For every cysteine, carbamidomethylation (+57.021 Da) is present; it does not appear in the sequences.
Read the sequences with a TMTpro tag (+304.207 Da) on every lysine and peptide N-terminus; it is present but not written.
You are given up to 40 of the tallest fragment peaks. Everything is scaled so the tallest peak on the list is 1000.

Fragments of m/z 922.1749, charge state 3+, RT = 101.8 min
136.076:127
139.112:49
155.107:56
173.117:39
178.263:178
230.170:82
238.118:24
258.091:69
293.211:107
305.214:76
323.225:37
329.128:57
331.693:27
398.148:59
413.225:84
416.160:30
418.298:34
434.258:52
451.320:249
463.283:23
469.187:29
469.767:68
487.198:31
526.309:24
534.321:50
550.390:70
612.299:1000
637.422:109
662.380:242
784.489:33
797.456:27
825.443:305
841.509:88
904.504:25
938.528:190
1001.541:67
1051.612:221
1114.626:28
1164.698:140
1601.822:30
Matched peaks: 451.320 y1 +K | 550.390 y2 +V | 637.422 y3 +S | 784.489 y4 +F | 841.509 y5 +G | 1001.541 y6 +C | 1114.626 y7 +L | 463.283 b2 +TG | 534.321 b3 +A | 662.380 b4 +Q | 825.443 b5 +Y | 938.528 b6 +I | 1051.612 b7 +L | 1164.698 b8 +L | 258.091 int(PC) | 329.128 int(PCA) | 416.160 int(PCAS) | 487.198 int(PCASA) | 136.076 Imm-Y | 305.214 cleaved tag
Possible identities: {"TGAQYILLPCASALCGFSVK": "very high"}
Mods: only the fixed ones | Calculated monoisotopic mass: 2763.4949 Da | Precursor mass error: +2.9 ppm | Intensity explained: 52% | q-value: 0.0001 | Protein's organism: Mus musculus | Precursor neutral mass: 2763.503 Da | Order not shown by the fragments: T1-G2, P9-A13

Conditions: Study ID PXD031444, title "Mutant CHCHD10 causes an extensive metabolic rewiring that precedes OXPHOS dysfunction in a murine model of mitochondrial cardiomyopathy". The material is from Mus musculus. Experimental condition: material: heart. Protein digestion was performed with trypsin. These are HCD spectra acquired on Orbitrap Fusion Lumos.